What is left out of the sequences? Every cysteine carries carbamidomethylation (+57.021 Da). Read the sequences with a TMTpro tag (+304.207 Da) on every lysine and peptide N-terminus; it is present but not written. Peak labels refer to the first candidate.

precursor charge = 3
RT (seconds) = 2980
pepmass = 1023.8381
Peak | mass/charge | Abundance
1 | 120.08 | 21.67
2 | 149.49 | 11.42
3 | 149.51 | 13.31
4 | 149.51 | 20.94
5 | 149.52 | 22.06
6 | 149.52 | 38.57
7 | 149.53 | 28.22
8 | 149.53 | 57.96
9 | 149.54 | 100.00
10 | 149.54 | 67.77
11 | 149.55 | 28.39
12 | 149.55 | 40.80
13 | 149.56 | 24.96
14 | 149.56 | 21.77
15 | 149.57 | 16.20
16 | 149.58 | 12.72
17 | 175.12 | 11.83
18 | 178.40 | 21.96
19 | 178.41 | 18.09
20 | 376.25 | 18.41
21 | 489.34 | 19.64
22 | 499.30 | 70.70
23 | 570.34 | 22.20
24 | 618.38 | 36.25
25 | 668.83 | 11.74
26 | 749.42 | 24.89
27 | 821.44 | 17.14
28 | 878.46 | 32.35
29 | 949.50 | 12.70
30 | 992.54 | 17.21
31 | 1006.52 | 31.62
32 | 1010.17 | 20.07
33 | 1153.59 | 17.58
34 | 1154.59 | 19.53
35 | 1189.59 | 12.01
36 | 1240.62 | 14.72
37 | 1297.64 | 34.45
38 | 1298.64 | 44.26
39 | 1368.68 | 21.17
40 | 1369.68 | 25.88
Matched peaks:
y5	499.30
y15 iso1	1298.64
b3	618.38
y15	1297.64
b5	878.46
y12	1006.52
y16 iso1	1369.68
b4	749.42
y6	570.34
imm(F)	120.08
y16	1368.68
b2	489.34
y13 iso1	1154.59
b1	376.25
y13	1153.59
y9	821.44
y14	1240.62
y11	949.50
b8-NH3	1189.59
y1	175.12
b9-NH3(2+)	668.83
ID: AIEMERGN[Deamidated]FGGSFAGSFGGAGGHAPGVAR - likely; AIEMER[Deamidated]GNFGGSFAGSFGGAGGHAPGVAR - unlikely

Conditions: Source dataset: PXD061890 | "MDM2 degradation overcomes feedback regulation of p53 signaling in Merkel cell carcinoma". The specimen is from Homo sapiens. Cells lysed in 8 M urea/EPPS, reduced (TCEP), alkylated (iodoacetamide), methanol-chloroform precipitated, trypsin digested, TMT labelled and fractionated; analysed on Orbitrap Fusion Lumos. Digestion of the proteins employed trypsin. Acquired on Orbitrap Fusion Lumos with HCD.